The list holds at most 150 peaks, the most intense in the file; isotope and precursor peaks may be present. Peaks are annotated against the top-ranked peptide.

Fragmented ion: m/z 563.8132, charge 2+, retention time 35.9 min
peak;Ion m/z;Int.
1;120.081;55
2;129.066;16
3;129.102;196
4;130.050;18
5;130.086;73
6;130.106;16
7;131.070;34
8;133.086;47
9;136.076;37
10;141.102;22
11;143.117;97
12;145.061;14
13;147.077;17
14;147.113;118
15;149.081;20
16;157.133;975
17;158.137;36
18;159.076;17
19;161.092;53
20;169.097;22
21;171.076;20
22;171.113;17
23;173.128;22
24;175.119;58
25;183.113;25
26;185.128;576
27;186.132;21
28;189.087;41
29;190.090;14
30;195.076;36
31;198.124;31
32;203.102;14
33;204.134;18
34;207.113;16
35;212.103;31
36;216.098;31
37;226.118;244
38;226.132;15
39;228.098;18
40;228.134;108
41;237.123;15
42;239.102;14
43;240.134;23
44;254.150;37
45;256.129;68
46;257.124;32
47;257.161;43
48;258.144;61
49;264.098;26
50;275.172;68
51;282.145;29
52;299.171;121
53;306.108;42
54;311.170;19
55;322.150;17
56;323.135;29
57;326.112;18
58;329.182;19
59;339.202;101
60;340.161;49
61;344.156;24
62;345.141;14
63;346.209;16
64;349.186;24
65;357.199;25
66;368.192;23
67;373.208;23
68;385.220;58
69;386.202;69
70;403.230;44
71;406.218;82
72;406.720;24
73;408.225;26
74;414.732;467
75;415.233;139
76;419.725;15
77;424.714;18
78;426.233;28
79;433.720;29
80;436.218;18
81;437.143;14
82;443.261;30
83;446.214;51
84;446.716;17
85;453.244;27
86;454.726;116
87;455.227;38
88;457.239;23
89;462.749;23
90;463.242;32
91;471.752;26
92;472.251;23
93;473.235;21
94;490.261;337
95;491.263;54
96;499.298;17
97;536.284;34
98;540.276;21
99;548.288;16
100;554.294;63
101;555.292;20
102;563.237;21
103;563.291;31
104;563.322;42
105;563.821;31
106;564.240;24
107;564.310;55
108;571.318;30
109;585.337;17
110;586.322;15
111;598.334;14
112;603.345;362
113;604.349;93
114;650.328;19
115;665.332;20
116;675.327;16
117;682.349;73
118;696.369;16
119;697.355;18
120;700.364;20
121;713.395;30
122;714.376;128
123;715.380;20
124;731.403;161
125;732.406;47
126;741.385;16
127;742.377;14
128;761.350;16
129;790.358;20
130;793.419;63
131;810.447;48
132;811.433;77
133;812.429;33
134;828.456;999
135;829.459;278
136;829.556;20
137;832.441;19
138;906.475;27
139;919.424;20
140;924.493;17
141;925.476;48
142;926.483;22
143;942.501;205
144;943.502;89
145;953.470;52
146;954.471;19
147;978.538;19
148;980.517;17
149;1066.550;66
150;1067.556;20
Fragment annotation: y1 = 147.113, y2 = 275.172, y3 = 403.230, y4 = 490.261, y5 = 603.345, y6 = 731.403, y7 = 828.456, y7²⁺ = 414.732, y8 = 942.501, y8²⁺ = 471.752, b2 = 185.128, b3 = 299.171, b9 = 980.517, y1-H2O = 129.102, y1-NH3 = 130.086, y2-H2O = 257.161, y2-NH3 = 258.144, y3-H2O = 385.220, y3-NH3 = 386.202, y4-H2O = 472.251, y4-NH3 = 473.235, y5-H2O = 585.337, y5-NH3 = 586.322, y6-H2O = 713.395, y6-NH3 = 714.376, y6-H2O²⁺ = 357.199, y7-H2O = 810.447, y7-NH3 = 811.433, y7-NH3²⁺ = 406.218, y8-H2O = 924.493, y8-NH3 = 925.476, y8-H2O²⁺ = 462.749, y8-NH3²⁺ = 463.242, b3-NH3 = 282.145, a2 = 157.133, internal PQ-CO = 198.124, internal NP = 212.103, internal SQ = 216.098, internal PQ = 226.118, internal LN = 228.134, internal QQ = 257.124, internal QLS-H2O = 311.170, internal QLS = 329.182, internal PQL = 339.202, internal NPQ = 340.161, internal SQQ = 344.156, internal PQLS = 426.233, internal LNPQ = 453.244, internal QLSQ = 457.239, internal PQLSQ = 554.294, internal PQLSQQ = 682.349, y1-H2O iso1 = 130.106, a2 iso1 = 158.137, b2 iso1 = 186.132, y7-NH3²⁺ iso1 = 406.720, y7²⁺ iso1 = 415.233, y4 iso1 = 491.263, internal PQLSQ iso1 = 555.292, y5 iso1 = 604.349, y6-NH3 iso1 = 715.380, y6 iso1 = 732.406, y7 iso1 = 829.459, y8-NH3 iso1 = 926.483, y8 iso1 = 943.502
Likeliest peptide: ALNPQLSQQK, 99%
Modified residues: none
Molecular formula: C48H83N15O16
Share of listed intensity explained: 75%
Cleavages seen: 8 of 9
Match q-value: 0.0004
Protein's organism: Marchantia polymorpha
Stretches of unproven order: A1-L2

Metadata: The origin of the sample is Marchantia polymorpha. Peptides were produced with trypsin as the protease. The instrument in this experiment was Orbitrap Exploris 480; ions were fragmented by HCD.